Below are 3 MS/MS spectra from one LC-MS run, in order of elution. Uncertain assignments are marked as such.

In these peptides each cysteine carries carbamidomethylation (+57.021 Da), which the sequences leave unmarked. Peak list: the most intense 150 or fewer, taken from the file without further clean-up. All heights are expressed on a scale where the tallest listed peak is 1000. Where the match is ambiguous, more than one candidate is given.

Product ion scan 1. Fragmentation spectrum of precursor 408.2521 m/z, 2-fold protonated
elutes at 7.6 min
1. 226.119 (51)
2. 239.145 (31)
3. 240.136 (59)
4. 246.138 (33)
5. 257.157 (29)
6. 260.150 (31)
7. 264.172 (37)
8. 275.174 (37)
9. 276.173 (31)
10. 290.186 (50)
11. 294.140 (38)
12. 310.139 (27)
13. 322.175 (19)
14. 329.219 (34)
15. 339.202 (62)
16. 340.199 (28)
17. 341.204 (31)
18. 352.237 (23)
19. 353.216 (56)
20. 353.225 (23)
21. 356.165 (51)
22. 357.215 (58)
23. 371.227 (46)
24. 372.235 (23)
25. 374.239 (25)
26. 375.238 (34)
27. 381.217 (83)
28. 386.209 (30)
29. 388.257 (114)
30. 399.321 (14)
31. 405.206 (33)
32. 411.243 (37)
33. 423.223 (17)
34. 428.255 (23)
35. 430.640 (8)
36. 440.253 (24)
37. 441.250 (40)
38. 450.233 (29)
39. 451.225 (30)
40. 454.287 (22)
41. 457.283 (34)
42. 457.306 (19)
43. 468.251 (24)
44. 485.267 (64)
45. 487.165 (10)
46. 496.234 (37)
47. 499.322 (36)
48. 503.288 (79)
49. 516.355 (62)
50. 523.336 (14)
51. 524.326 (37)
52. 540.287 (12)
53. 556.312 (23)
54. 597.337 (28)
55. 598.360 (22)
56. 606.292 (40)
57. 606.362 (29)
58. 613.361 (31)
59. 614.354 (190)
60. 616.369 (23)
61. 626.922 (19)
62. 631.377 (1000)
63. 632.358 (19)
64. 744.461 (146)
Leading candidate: AIDKLQK, 80%
Precursor neutral mass: 814.490 Da
Interpreted peaks:
- 275.17: y2
- 388.26: y3
- 516.36: y4
- 631.38: y5
- 744.46: y6
- 428.26: b4
- 371.23: y3-NH3
- 499.32: y4-NH3
- 613.36: y5-H2O
- 614.35: y5-NH3
- 523.34: b5-H2O
- 357.22: internal IDK

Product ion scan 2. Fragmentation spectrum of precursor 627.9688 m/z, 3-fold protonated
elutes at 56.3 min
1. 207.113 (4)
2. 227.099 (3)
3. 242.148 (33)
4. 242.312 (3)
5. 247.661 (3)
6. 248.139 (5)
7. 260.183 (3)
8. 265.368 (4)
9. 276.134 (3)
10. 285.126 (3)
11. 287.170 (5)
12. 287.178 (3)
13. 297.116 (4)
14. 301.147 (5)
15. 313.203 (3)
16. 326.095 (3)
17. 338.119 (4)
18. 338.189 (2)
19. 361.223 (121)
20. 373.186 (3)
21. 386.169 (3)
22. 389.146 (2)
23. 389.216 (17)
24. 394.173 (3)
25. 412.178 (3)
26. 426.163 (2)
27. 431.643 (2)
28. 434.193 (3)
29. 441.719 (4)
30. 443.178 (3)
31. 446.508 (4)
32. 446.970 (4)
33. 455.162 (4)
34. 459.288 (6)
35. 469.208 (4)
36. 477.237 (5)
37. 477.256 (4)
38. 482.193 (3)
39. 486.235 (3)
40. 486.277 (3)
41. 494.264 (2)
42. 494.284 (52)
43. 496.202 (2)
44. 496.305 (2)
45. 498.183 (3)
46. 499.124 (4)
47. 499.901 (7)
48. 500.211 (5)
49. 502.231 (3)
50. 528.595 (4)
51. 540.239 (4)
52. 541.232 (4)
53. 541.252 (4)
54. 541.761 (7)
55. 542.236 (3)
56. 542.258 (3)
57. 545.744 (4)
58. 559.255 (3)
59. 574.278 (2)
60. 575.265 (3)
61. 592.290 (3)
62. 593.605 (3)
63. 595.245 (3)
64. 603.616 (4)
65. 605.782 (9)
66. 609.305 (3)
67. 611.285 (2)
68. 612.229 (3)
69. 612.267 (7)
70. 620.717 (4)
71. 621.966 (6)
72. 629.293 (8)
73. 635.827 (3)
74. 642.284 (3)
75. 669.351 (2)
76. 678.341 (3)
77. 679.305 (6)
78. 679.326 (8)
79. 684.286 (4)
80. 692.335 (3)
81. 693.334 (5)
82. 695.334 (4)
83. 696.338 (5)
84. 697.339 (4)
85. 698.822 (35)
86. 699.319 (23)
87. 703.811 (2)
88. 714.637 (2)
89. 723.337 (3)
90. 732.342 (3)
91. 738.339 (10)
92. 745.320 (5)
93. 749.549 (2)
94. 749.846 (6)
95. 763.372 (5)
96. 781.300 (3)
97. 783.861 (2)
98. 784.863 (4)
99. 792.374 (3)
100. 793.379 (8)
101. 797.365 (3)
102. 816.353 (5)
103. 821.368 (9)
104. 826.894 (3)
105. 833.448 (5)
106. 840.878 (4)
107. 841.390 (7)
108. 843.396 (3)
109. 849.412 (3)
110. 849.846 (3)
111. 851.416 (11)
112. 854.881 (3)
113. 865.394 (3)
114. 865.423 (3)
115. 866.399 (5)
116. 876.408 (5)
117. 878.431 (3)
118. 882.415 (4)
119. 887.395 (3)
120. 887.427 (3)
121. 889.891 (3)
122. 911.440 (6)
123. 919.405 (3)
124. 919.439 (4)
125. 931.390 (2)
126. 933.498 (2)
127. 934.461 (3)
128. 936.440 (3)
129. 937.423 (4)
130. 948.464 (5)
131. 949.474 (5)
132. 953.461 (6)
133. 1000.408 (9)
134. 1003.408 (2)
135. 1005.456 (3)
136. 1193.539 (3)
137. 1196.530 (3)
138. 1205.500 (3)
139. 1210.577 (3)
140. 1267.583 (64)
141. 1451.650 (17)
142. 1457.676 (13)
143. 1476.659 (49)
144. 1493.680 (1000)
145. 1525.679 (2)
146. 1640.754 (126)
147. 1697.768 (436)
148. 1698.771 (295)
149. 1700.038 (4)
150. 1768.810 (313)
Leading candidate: unidentified
Precursor neutral mass: 1880.885 Da

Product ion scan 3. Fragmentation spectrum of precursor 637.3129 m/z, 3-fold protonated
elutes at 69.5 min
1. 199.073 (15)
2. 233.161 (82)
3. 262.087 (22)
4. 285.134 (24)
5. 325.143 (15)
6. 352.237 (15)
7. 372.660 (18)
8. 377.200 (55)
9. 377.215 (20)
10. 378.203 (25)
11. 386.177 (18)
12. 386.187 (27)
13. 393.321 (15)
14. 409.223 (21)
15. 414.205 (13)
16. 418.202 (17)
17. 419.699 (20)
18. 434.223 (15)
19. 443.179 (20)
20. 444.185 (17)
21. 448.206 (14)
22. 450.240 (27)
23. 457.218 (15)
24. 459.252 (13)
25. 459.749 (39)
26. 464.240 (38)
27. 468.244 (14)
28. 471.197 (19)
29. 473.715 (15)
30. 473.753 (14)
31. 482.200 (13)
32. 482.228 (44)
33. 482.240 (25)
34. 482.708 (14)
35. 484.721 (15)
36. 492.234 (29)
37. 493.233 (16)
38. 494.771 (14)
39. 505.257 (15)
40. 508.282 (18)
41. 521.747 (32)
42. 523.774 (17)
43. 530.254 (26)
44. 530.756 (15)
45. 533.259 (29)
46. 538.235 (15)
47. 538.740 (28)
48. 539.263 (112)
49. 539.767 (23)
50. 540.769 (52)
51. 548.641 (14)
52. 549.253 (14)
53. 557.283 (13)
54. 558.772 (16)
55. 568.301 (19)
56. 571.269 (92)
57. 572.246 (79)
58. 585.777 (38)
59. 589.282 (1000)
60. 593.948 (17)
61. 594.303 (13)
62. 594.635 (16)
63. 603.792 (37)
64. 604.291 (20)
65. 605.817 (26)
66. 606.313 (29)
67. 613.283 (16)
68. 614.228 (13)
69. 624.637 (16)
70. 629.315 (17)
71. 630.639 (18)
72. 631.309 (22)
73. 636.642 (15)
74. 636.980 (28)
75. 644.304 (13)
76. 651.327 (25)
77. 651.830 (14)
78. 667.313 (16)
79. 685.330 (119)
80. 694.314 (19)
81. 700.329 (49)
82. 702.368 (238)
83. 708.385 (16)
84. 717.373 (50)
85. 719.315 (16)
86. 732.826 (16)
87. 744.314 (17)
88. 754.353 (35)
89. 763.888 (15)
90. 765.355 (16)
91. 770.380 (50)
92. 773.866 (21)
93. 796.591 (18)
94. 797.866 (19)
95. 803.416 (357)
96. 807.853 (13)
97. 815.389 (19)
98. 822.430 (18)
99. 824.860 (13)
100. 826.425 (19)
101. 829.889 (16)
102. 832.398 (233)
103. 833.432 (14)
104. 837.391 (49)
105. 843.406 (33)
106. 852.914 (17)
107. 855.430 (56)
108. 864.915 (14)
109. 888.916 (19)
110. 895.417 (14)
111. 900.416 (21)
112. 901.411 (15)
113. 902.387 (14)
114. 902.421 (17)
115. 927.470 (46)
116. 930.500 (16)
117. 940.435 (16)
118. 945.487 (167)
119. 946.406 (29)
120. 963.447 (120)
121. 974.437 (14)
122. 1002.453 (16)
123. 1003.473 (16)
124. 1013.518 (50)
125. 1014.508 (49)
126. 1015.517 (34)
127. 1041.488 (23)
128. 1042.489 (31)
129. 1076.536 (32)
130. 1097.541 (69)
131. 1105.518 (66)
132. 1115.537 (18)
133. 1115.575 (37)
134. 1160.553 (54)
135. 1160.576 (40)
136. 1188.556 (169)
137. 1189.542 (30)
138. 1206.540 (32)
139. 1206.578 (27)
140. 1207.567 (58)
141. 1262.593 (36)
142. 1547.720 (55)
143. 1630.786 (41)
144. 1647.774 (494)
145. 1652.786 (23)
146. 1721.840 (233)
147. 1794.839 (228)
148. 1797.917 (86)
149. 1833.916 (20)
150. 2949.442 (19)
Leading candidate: unidentified
Precursor neutral mass: 1908.917 Da
Seems to contain ions of: LFTFHADICTLPDTEK (3+, m/z 636.64): y4 492.23, y5 589.28, y6 702.37, b6 717.37, y7 803.42, b7 832.40, b8 945.49, y8 963.45, y9 1076.54, b9 1105.52, y11 1262.59, y14 1647.77, y15 1794.84

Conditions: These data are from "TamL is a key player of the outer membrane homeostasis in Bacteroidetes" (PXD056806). The sample was obtained from Flavobacterium johnsoniae. Conditions of this sample: medium: CYE medium. Enzyme: trypsin. Measured on timsTOF Pro.